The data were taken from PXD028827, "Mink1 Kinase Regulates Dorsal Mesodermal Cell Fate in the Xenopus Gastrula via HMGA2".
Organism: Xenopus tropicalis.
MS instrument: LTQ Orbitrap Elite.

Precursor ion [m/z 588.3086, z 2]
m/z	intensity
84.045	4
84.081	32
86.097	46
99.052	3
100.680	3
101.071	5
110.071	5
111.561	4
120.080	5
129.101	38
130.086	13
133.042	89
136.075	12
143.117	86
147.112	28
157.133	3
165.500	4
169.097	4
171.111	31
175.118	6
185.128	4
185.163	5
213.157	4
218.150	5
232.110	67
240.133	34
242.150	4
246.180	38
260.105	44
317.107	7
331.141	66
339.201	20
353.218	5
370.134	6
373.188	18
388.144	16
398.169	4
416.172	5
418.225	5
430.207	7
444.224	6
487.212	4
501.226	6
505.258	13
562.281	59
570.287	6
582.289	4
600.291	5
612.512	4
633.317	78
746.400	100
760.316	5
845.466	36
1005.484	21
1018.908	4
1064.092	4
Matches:
1. AVC(cam)VLAGSGDVK - near certain
PTMs: carbamidomethylation on C3
Molecular formula: C49H86N14O17S
Precursor error: +0.9 ppm
Matched intensity: 83%
Backbone bonds with an ion: 9 of 11
Protein: Superoxide dismutase [Cu-Zn] (sod1, Q0IIW3)
Position in protein: 4-15
Species: Xenopus tropicalis
Observed mass: 1174.603 Da
Residues the ladder does not order: A1-V2, G9-D10
Explained peaks: 147.11 (y1), 246.18 (y2), 418.23 (y4), 505.26 (y5), 562.28 (y6), 633.32 (y7), 746.40 (y8), 845.47 (y9), 1005.48 (y10), 171.11 (b2), 331.14 (b3), 430.21 (b4), 129.10 (y1-H2O), 130.09 (y1-NH3), 143.12 (a2), 157.13 (internal LA-CO), 185.13 (internal LA), 185.16 (internal VL-CO), 213.16 (internal VL), 232.11 (internal VC(cam)-CO), 242.15 (internal LAG), 260.11 (internal VC(cam)), 317.11 (internal GSGD), 373.19 (internal C(cam)VL), 444.22 (internal C(cam)VLA), 84.08 (imm. K-NH3), 86.10 (imm. L/I), 133.04 (imm. C(cam))